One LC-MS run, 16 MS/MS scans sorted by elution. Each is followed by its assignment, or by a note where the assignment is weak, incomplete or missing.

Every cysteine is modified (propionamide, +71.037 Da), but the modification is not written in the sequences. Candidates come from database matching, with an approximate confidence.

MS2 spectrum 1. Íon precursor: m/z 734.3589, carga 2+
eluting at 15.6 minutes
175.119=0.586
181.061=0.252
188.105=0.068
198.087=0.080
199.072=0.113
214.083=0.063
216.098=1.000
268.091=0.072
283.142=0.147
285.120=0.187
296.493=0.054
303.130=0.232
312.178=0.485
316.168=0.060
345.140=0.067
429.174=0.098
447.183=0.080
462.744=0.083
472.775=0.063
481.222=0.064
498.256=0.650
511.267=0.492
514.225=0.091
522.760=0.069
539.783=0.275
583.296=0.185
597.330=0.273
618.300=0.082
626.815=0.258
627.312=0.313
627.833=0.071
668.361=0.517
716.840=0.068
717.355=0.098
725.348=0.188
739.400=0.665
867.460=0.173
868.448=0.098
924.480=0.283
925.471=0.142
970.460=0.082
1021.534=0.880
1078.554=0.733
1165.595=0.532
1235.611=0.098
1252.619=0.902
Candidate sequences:
  SQSSGPGQAAVWHR - 99%
Mods: none
Formula: C62H94N22O20
Mass error: +1.2 ppm
Backbone bonds with an ion: 12 of 13
Protein: 26S proteasome non-ATPase regulatory subunit 13 (Psmd13, Q9WVJ2)
Protein's organism: Mus musculus
Stretches of unproven order: S1-Q2
Peak assignments: y1 175.119, a2 188.105, b2-H2O 198.087, b2-NH3 199.072, b2 216.098, internal-PGQ 283.142, b3-H2O 285.120, b3 303.130, y2 312.178, b5-H2O 429.174, b5 447.183, y8^2 462.744, y3 498.256, y9^2 511.267, y10^2 539.783, y11^2 583.296, y4 597.330, y12-NH3^2 618.300, y12^2 626.815, y12^2+i 627.312, y5 668.361, precursor-H2O^2 725.348, y6 739.400, y7 867.460, y8 924.480, b11 970.460, y9 1021.534, y10 1078.554, y11 1165.595, y12 1252.619

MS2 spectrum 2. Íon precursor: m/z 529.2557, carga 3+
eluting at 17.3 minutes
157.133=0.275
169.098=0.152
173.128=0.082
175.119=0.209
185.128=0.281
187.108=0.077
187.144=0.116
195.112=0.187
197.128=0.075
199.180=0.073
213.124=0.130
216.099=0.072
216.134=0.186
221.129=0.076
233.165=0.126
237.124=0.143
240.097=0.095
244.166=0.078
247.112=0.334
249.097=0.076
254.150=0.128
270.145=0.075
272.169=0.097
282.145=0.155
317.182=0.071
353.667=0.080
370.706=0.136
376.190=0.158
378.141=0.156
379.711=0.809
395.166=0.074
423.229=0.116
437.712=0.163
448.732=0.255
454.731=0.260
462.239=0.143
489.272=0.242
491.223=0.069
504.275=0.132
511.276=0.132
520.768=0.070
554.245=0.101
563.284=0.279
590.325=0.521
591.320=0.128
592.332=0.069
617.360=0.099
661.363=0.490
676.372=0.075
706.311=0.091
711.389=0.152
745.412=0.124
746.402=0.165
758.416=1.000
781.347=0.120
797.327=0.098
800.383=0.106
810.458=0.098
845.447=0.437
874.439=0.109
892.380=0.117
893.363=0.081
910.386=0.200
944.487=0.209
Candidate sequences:
  QHEITDGEITSKPM - 90%
Mods: none
Formula: C66H108N18O25S
Mass error: -0.1 ppm
Backbone bonds with an ion: 6 of 13
Protein: Sarcalumenin (Srl, Q7TQ48)
Protein's organism: Mus musculus
Stretches of unproven order: Q1-E3, I4-G7, S11-K12, P13-M14
Peak assignments: y2 247.112, b2-NH3 249.097, y5^2 282.145, b6-H2O^2 353.667, b3-NH3 378.141, b3 395.166, y4 462.239, b4-NH3 491.223, b10-NH3^2 554.245, y5 563.284, y6 676.372, b6-H2O 706.311, b7 781.347, b8-H2O 892.380, b8-NH3 893.363, b8 910.386

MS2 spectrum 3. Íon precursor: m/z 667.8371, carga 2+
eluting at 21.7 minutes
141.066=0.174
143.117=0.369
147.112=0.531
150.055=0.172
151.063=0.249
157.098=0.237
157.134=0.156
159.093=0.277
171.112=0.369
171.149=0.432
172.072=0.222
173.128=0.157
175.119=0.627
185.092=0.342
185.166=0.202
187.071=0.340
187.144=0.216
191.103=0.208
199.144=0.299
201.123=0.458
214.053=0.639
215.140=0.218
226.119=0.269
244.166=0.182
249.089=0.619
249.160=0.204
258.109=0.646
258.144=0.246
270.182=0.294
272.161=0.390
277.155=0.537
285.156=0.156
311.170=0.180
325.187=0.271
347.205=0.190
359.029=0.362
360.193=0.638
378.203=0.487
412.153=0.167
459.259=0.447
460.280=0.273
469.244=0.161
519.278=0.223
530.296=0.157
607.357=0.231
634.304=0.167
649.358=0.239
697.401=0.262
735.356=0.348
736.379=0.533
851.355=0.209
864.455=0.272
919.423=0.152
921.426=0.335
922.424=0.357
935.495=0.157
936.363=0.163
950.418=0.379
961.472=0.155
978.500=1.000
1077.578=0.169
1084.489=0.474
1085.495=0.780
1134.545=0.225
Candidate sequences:
  ADAVNQEFLATR - 99%
Mods: none
Formula: C57H91N17O20
Mass error: -2.2 ppm
Backbone bonds with an ion: 7 of 11
Protein: Desmin (Des, P31001)
Protein's organism: Mus musculus
Stretches of unproven order: A1-D2, Q6-E7, F8-L9, A10-T11
Peak assignments: y1 175.119, b2 187.071, b3 258.109, internal-AVN 285.156, y3 347.205, y6-NH3^2 360.193, y5 607.357, y7 864.455, y8-NH3 961.472, y8 978.500, y9 1077.578

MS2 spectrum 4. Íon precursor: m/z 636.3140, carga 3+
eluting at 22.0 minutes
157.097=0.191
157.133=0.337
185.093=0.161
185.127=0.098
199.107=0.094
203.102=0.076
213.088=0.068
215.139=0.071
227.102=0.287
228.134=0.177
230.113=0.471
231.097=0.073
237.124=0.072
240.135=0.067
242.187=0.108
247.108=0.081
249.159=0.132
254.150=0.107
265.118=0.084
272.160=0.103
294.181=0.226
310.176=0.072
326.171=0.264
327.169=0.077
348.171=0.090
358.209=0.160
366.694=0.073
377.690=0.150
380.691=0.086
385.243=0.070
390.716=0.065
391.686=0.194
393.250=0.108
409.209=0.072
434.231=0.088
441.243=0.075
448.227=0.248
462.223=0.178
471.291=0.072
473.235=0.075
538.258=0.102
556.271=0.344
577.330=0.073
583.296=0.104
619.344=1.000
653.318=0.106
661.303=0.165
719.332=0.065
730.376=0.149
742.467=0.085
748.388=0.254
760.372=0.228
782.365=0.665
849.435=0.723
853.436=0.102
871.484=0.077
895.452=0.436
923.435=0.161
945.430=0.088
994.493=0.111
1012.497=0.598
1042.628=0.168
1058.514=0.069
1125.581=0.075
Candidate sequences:
  SPQKDPEIYTEPEVFK - 90%
Mods: none
Formula: C87H131N19O29
Mass error: -8.3 ppm
Backbone bonds with an ion: 11 of 15
Protein: Prostacyclin synthase (Ptgis, O35074)
Protein's organism: Mus musculus
Stretches of unproven order: S1-P2, Q3-K4, P12-E13, F15-K16
Peak assignments: a2 157.097, b2 185.093, internal-PE-CO 199.107, internal-TE-CO 203.102, internal-DP 213.088, internal-PE 227.102, internal-TE 231.097, internal-YT-CO 237.124, internal-YT-H2O 247.108, internal-YT 265.118, y2 294.181, y5^2 310.176, internal-PEV 326.171, b6^2 327.169, b7^2 391.686, y3 393.250, b4 441.243, b8^2 448.227, internal-PEVF 473.235, b5-H2O 538.258, b5 556.271, y5 619.344, b6 653.318, y6-H2O 730.376, y6 748.388, b7 782.365, y7 849.435, b8 895.452, y8-H2O 994.493, y8 1012.497, b9 1058.514, y9 1125.581

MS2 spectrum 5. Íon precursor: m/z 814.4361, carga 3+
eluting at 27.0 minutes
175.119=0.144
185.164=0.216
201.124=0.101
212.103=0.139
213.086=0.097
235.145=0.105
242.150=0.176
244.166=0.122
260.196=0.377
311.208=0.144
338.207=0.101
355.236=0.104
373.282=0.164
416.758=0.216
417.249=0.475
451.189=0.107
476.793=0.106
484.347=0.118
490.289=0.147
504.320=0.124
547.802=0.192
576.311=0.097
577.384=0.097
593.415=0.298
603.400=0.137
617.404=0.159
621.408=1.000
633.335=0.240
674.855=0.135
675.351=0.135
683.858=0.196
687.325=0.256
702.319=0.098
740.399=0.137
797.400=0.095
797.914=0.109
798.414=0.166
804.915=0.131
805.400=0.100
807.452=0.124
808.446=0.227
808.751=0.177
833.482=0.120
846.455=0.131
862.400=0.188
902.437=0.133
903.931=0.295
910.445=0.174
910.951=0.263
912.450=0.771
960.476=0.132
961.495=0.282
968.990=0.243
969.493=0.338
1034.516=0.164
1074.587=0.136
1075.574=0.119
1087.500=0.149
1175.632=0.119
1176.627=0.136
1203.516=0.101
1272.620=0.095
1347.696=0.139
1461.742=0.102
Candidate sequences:
  HVKTLVTWEGNTLVCVQKGEK picked at isotope +1 - 40%
  HVKTLVTWEGNTLVCVQ[+0.9840]KGEK - 5%
Peak assignments (first sequence): b9^2 547.802, b10^2 576.311, b11^2 633.335, b12-H2O^2 674.855, b12-NH3^2 675.351, b12^2 683.858, b13^2 740.399, precursor-NH3^3 808.446, y8 961.495, y9 1074.587, y10 1175.632, y10+i 1176.627

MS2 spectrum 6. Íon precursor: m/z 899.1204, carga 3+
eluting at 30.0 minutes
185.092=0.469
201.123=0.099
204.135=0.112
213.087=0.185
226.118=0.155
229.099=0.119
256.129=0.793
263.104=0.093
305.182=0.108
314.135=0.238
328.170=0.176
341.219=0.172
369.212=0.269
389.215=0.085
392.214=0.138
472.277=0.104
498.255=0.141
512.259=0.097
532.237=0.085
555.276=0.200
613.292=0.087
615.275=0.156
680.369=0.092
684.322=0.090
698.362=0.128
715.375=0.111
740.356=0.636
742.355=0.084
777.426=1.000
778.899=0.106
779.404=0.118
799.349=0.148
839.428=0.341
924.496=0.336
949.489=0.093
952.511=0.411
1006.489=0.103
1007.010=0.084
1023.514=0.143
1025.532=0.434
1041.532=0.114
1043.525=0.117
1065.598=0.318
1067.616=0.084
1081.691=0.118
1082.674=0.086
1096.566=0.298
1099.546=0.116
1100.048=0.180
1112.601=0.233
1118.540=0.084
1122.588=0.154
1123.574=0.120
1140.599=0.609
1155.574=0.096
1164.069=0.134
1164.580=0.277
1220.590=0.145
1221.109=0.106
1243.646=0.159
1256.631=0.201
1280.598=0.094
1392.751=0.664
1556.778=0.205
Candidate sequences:
  SPALEDADFDNKPMVLLVGQYSTGK - 90%
Mods: none
Formula: C119H187N29O40S
Mass error: +6.8 ppm
Backbone bonds with an ion: 17 of 24
Stretches of unproven order: S1-P2, F9-K12, P13-V15, G24-K25
Peak assignments: b2 185.092, y2 204.135, internal-PM 229.099, b3 256.129, internal-DF 263.104, y3 305.182, internal-PMV 328.170, a4 341.219, b4 369.212, y4 392.214, b5 498.255, y5 555.276, b6 613.292, b7 684.322, y7 740.356, b8 799.349, y8 839.428, y9 952.511, b19^2 1007.010, y10 1065.598, y20^2 1099.546, y20^2+i 1100.048, y21^2 1164.069, y21^2+i 1164.580, y13 1392.751

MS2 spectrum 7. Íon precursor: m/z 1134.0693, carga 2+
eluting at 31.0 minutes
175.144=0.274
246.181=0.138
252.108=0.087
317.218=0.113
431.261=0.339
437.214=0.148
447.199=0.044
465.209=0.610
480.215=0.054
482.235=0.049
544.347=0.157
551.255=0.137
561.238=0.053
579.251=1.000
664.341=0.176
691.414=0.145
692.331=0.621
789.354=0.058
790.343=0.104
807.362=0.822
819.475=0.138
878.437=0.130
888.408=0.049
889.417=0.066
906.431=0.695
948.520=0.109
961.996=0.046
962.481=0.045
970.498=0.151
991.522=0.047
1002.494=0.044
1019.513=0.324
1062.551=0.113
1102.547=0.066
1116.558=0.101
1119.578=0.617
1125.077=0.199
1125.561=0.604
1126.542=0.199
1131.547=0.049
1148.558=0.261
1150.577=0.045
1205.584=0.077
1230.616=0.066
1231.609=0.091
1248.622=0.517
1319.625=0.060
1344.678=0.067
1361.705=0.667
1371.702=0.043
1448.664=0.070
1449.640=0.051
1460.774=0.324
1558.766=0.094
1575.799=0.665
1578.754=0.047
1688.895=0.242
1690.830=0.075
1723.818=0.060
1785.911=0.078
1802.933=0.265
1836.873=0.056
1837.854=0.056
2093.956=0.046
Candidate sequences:
  [+27.9949]-NKDGHINVQELGDVM[+15.9949]KQLGK - 30%
Peak assignments: y3 317.218, b7-H2O 789.354, b7-NH3 790.343, y7 819.475, b8-NH3 889.417, b8 906.431, y9 991.522, precursor-H2O^2 1125.077, precursor-NH3^2 1125.561, y12-NH3 1344.678, y12 1361.705, b13 1448.664, y13 1460.774

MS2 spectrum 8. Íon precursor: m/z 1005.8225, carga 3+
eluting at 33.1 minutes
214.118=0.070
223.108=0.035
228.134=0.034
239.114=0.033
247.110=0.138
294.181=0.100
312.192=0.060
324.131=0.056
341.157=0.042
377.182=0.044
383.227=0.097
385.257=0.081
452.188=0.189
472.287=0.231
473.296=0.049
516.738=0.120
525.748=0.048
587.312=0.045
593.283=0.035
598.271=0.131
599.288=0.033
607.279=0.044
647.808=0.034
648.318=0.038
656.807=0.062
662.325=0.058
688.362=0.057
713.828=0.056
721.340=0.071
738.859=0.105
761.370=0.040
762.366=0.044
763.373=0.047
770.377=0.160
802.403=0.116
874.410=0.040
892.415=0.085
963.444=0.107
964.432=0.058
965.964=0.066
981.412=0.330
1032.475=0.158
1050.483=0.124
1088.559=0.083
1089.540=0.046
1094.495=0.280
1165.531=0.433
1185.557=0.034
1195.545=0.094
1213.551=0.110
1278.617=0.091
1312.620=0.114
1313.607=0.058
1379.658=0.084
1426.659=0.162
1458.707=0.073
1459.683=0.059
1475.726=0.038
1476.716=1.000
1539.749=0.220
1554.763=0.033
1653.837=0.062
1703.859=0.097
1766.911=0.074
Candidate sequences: no confident match

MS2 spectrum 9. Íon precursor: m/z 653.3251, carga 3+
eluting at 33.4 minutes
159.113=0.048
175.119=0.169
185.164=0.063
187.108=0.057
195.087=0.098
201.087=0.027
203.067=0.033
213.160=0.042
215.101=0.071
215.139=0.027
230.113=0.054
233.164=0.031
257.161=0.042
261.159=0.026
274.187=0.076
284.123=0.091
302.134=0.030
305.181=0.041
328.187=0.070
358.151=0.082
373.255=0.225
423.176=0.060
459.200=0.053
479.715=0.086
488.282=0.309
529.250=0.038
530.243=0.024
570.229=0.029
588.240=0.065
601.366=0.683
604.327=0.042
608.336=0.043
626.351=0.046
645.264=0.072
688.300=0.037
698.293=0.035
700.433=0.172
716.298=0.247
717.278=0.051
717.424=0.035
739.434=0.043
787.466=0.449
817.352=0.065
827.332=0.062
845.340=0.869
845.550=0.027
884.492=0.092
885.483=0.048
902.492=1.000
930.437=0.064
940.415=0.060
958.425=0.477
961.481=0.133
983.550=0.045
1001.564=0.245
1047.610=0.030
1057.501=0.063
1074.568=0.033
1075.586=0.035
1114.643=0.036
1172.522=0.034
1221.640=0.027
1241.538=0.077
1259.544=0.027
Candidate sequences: not identified

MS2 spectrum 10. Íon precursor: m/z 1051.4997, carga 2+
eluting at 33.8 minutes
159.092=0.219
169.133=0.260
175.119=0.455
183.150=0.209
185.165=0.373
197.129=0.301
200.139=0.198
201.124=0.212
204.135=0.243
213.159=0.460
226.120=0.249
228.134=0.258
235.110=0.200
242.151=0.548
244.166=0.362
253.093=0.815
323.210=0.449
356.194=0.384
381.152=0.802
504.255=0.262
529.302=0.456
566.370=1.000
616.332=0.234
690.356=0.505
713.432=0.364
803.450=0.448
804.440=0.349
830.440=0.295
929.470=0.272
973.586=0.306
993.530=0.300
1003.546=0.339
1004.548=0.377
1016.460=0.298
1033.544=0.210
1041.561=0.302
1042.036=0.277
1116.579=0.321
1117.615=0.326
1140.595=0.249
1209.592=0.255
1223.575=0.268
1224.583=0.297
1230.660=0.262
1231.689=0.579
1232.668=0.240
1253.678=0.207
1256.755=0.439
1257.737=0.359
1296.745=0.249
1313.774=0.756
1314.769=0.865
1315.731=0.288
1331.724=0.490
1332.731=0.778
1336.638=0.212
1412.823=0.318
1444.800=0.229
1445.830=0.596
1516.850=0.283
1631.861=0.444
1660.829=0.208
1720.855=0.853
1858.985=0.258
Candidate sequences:
  DHQPCIIFMDEIDAIGGR picked at isotope +1 - 70%
Peak assignments: y1 175.119, b2 253.093, b3 381.152, y8 830.440, y11 1223.575, y11+i 1224.583, y12 1336.638, y15 1720.855

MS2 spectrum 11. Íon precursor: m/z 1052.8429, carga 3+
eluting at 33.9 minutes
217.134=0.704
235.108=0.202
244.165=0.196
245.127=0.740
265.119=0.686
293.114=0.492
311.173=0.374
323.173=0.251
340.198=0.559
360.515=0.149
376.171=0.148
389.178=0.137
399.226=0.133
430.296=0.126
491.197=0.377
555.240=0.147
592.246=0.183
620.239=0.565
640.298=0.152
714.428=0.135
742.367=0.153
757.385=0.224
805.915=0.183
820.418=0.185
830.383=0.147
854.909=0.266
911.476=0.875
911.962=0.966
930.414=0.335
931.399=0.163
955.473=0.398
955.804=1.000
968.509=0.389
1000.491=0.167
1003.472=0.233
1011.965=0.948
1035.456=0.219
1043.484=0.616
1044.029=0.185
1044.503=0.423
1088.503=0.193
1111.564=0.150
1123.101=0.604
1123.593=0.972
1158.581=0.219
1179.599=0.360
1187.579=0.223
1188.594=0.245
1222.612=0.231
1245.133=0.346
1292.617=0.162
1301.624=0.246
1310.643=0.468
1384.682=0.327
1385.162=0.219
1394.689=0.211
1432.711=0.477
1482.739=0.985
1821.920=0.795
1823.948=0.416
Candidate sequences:
  YEPFMDEPNVIPNKPYTEEELVEFVK - 90%
Mods: none
Formula: C146H214N30O46S
Mass error: +0.6 ppm
Backbone bonds with an ion: 8 of 25
Protein: Calsequestrin-2 (Casq2, O09161)
Protein's organism: Mus musculus
Stretches of unproven order: Y1-E2, P3-F4, D6-E7, P8-I11, P12-N13, P15-Y16, T17-K26
Peak assignments: a2 265.119, b2 293.114, internal-PNV 311.173, internal-PNK 340.198, internal-PFM 376.171, internal-PFMD 491.197, internal-PFMDE 620.239, y13^2 805.915, y15^2 911.476, y24^3 955.473, y24^3+i 955.804, y19^2 1123.101, y19^2+i 1123.593, y10 1222.612, y21^2 1245.133, y22-H2O^2 1301.624, y22^2 1310.643, y24^2 1432.711, y12 1482.739, y15 1821.920

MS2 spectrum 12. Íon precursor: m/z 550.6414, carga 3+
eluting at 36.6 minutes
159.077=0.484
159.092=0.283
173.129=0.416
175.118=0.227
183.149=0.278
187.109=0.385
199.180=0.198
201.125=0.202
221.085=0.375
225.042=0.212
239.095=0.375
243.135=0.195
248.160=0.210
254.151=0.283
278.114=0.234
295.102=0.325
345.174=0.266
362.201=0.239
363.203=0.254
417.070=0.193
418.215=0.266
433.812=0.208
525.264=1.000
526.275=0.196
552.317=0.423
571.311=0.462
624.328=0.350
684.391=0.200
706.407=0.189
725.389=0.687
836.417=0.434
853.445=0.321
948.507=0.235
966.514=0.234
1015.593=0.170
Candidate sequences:
  ASLEAVLLQTVYNTK - 99%
Mods: none
Formula: C74H124N18O24
Mass error: -0.7 ppm
Backbone bonds with an ion: 9 of 14
Protein: Basement membrane-specific heparan sulfate proteoglycan core protein (Hspg2, Q05793)
Protein's organism: Mus musculus
Stretches of unproven order: A1-S2, L3-V6, T14-K15
Peak assignments: b2 159.077, internal-LE 243.135, y2 248.160, b3-H2O 254.151, internal-YN 278.114, y3-NH3 345.174, y3 362.201, y7-H2O^2 418.215, y4 525.264, b6 571.311, y5 624.328, b7 684.391, y6 725.389, y7-NH3 836.417, y7 853.445, y8-H2O 948.507, y8 966.514

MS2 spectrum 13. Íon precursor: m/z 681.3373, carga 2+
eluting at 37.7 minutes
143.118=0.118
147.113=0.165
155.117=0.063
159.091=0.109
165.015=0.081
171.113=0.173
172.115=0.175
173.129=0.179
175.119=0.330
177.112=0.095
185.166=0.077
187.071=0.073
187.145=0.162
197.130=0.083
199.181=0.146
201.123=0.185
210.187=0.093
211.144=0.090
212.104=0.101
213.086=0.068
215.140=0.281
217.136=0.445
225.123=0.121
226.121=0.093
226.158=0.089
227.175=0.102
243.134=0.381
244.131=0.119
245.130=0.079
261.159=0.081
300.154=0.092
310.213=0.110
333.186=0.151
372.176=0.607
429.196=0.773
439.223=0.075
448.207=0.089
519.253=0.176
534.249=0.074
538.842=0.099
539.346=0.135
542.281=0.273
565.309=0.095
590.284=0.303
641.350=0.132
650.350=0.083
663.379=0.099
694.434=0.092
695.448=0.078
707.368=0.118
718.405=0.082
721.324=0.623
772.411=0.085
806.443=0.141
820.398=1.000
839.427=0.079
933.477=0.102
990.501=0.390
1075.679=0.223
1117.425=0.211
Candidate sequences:
  [+27.9949]-TIEGIVMAADSAR - 90%
Mods: formylation on the N-terminus
Formula: C56H96N16O21S
Mass error: -4.1 ppm
Backbone bonds with an ion: 10 of 12
Protein: Sarcalumenin (Srl, Q7TQ48)
Protein's organism: Mus musculus
Stretches of unproven order: T1-I2, S11-A12
Peak assignments: internal-GI-CO 143.118, internal-GI 171.113, y1 175.119, internal-EG 187.071, a2 215.140, b2-H2O 225.123, b2 243.134, internal-IEG 300.154, y3 333.186, b3 372.176, b4 429.196, y4 448.207, y5 519.253, b5 542.281, y6 590.284, b6 641.350, y7 721.324, y8 820.398, y9 933.477, y10 990.501

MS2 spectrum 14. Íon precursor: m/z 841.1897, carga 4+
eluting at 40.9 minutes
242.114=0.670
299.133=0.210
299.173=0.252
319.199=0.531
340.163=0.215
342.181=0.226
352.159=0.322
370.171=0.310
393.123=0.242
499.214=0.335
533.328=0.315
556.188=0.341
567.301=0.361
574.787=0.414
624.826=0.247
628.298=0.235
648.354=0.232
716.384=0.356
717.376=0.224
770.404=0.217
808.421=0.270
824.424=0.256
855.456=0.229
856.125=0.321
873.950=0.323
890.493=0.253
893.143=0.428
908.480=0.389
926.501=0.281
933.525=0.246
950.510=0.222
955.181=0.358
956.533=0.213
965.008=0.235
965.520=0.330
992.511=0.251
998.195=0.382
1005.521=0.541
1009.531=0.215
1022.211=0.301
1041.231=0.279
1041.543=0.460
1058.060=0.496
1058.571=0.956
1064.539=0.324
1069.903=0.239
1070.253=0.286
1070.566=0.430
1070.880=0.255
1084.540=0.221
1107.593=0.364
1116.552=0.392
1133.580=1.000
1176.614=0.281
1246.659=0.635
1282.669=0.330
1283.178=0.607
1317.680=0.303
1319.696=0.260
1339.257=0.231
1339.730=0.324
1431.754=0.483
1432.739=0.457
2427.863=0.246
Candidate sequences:
  GPSGAESVIGGVHVWLAEAINALQDNKDTLTAK - 99%
Mods: none
Formula: C147H237N41O49
Mass error: -0.5 ppm
Backbone bonds with an ion: 21 of 32
Protein: Glypican-1 (Gpc1, Q9QZF2)
Protein's organism: Mus musculus
Stretches of unproven order: G1-P2, S7-V8, G10-H13, A17-E18, A19-I20, N26-K27, T29-L30, T31-K33
Peak assignments: b3 242.114, b4 299.133, internal-AIN 299.173, y3 319.199, b5-H2O 352.159, b5 370.171, b6 499.214, y5 533.328, y10^2 567.301, b13^2 574.787, y6 648.354, y13^2 716.384, b15^2 717.376, y15^2 808.421, y24^3 855.456, b18^2 873.950, y8 890.493, y25^3 893.143, y17^2 908.480, y27^3 955.181, y18^2 965.008, y28^3 998.195, y9 1005.521, y19^2 1058.060, y31^3 1069.903, y20^2 1107.593, y10-NH3 1116.552, y10 1133.580, y11 1246.659, y24^2 1282.669, y24^2+i 1283.178, y12 1317.680, y13 1431.754

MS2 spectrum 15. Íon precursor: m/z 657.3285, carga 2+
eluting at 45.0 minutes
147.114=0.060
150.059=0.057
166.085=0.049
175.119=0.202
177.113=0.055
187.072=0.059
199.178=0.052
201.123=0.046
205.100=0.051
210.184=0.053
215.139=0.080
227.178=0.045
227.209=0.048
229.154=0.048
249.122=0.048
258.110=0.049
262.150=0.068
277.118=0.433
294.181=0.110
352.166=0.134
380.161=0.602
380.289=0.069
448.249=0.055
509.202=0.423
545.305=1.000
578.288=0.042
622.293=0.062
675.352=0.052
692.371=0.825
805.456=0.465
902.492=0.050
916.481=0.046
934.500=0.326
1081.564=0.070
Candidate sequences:
  [+27.9949]-GFFELFPSVSR - 90%
Mods: formylation on the N-terminus
Formula: C63H88N14O17
Mass error: -2.1 ppm
Backbone bonds with an ion: 8 of 10
Stretches of unproven order: G1-F2, S8-V9
Peak assignments: y1 175.119, a2 205.100, internal-FE-CO 249.122, y2 262.150, internal-FE 277.118, a3 352.166, b3 380.161, y4 448.249, b4 509.202, y5 545.305, b5 622.293, y6-NH3 675.352, y6 692.371, y7 805.456, y8-H2O 916.481, y8 934.500, y9 1081.564

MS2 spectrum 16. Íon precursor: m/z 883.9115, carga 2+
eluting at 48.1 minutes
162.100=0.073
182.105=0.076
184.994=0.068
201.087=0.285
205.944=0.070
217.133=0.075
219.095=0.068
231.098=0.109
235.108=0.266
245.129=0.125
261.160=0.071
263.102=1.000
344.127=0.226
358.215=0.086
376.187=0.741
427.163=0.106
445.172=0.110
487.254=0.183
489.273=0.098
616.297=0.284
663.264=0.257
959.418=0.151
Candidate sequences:
  DFLLPFLEEPMDTEA - 90%
Mods: none
Formula: C81H119N15O27S
Mass error: -2.0 ppm
Backbone bonds with an ion: 5 of 14
Protein: 26S proteasome non-ATPase regulatory subunit 3 (Psmd3, P14685)
Protein's organism: Mus musculus
Stretches of unproven order: D1-F2, P5-E9, P10-T13, E14-A15
Peak assignments: y2-H2O 201.087, internal-PF-CO 217.133, y2 219.095, internal-TE 231.098, a2 235.108, internal-PF 245.129, internal-FL 261.160, b2 263.102, internal-PMD 344.127, internal-LPF 358.215, b3 376.187, internal-PMDT 445.172, internal-PFLE 487.254, b4 489.273, internal-PFLEE 616.297, y6 663.264

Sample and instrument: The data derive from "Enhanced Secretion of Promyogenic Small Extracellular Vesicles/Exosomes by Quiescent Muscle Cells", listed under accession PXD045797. Organism(s): Mus musculus. The study asks how small extracellular vesicles (exosomes) secreted by C2C12 muscle cells differ between cell states: proliferating myoblasts, quiescent (G0) myoblasts and differentiated myotubes. Exosomes were purified by ultracentrifugation and profiled by LC-MS/MS proteomics. The protein sample was treated with trypsin for digestion. The peptide ions were fragmented by HCD; the mass spectrometer was Orbitrap Exploris 240.